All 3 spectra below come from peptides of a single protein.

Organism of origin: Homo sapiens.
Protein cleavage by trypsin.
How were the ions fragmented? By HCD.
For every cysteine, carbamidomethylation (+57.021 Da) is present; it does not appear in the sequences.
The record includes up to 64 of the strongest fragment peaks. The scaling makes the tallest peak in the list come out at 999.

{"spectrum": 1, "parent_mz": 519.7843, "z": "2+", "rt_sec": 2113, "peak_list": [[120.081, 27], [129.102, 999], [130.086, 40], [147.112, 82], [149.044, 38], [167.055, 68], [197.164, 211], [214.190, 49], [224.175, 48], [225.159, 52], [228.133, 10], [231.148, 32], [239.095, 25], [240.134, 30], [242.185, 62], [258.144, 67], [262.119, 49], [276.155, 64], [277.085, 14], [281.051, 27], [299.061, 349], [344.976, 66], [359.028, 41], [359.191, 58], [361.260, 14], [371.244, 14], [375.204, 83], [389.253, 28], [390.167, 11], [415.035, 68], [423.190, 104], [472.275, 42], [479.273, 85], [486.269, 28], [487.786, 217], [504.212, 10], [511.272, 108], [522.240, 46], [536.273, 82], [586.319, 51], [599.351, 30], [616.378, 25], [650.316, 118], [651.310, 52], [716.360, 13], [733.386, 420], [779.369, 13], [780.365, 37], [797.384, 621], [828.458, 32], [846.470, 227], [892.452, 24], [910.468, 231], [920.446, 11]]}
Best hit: KIFNLM[Oxidation]EK (99%)
Annotation: 147.112 y1, 276.155 y2, 423.190 y3, 536.273 y4, 650.316 y5, 797.384 y6, 910.468 y7, 242.185 b2, 389.253 b3, 616.378 b5, 892.452 b7, 129.102 y1-18, 130.086 y1-17, 258.144 y2-18, 359.191 y3-64, 472.275 y4-64, 586.319 y5-64, 733.386 y6-64, 779.369 y6-18, 846.470 y7-64, 224.175 b2-18, 225.159 b2-17, 371.244 b3-18, 486.269 b4-17, 599.351 b5-17, 828.458 b7-64, 214.190 a2, 361.260 a3, 487.786 p-64(2+), 511.272 p-17(2+), 375.204 int IFN, 390.167 int LM[Oxidation]E, 504.212 int NLM[Oxidation]E, 522.240 int FNLM[Oxidation], 120.081 immonium F

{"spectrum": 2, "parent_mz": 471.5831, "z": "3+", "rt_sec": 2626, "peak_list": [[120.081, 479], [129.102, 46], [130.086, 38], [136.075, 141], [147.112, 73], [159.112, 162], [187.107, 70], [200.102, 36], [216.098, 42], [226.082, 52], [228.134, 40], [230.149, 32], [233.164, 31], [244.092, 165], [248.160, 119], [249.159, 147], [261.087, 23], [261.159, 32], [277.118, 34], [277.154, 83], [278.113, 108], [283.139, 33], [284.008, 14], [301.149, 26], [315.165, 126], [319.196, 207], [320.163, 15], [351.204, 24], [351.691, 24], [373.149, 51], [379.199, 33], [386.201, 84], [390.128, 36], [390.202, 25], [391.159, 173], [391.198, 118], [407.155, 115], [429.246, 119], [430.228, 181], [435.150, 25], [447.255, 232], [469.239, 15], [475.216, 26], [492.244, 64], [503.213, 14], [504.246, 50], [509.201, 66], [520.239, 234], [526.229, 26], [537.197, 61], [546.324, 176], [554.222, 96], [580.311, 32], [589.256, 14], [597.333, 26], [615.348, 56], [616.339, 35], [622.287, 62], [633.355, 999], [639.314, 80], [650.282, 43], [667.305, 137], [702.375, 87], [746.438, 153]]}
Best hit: IYNEFISVQATK (99%)
Annotation: 147.112 y1, 248.160 y2, 319.196 y3, 447.255 y4, 546.324 y5, 633.355 y6, 746.438 y7, 277.154 b2, 391.198 b3, 520.239 b4, 667.305 b5, 129.102 y1-18, 130.086 y1-17, 230.149 y2-18, 429.246 y4-18, 430.228 y4-17, 615.348 y6-18, 503.213 b4-17, 650.282 b5-17, 249.159 a2, 492.244 a4, 639.314 a5, 159.112 int SV-28, 187.107 int SV, 200.102 int QA, 216.098 int NE-28, 226.082 int NE-18, 228.134 int VQ, 233.164 int FI-28, 244.092 int NE, 261.159 int FI, 277.118 int EF, 278.113 int YN, 283.139 int QAT-18, 301.149 int QAT, 315.165 int SVQ, 373.149 int NEF-18, 386.201 int SVQA, 390.202 int EFI, 391.159 int NEF, 407.155 int YNE, 504.246 int NEFI, 554.222 int YNEF, 120.081 immonium F, 136.075 immonium Y

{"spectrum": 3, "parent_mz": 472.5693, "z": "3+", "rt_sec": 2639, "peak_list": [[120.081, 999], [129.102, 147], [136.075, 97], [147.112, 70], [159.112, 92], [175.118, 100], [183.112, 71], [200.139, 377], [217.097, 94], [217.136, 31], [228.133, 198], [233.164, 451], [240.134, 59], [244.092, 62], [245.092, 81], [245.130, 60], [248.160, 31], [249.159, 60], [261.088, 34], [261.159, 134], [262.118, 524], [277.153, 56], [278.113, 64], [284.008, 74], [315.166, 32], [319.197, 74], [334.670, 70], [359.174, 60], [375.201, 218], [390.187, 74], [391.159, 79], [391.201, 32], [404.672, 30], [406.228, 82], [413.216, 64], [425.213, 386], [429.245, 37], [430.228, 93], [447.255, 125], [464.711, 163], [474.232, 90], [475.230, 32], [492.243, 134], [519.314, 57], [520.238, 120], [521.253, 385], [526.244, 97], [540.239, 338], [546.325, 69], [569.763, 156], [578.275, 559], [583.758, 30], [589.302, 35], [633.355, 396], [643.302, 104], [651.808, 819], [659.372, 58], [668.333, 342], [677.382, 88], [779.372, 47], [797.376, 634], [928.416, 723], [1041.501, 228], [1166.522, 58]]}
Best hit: IFNLMEKDSYR (99%)
Annotation: 175.118 y1, 425.213 y3, 540.239 y4, 668.333 y5, 334.670 y5(2+), 797.376 y6, 928.416 y7, 464.711 y7(2+), 1041.501 y8, 521.253 y8(2+), 578.275 y9(2+), 651.808 y10(2+), 261.159 b2, 375.201 b3, 779.372 y6-18, 390.187 y6-18(2+), 569.763 y9-17(2+), 233.164 a2, 200.139 int NL-28, 217.136 int LM-28, 228.133 int NL, 245.130 int LM, 261.088 int ME, 262.118 int FN, 359.174 int NLM, 120.081 immonium F, 136.075 immonium Y
Likely also present: IYNEFISVQATK, charge 3, m/z 471.58; its peaks: 147.112 y1, 248.160 y2, 277.153 b2, 319.197 y3, 447.255 y4, 520.238 b4, 546.325 y5, 633.355 y6

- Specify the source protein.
  Regulator of G-protein signaling 4 (RGS4, P49798).

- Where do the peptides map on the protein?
  IYNEFISVQATK (114-125), KIFNLMEK (155-162), IFNLMEKDSYR (156-166).

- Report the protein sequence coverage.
  12% coverage, from 24 of 205 residues.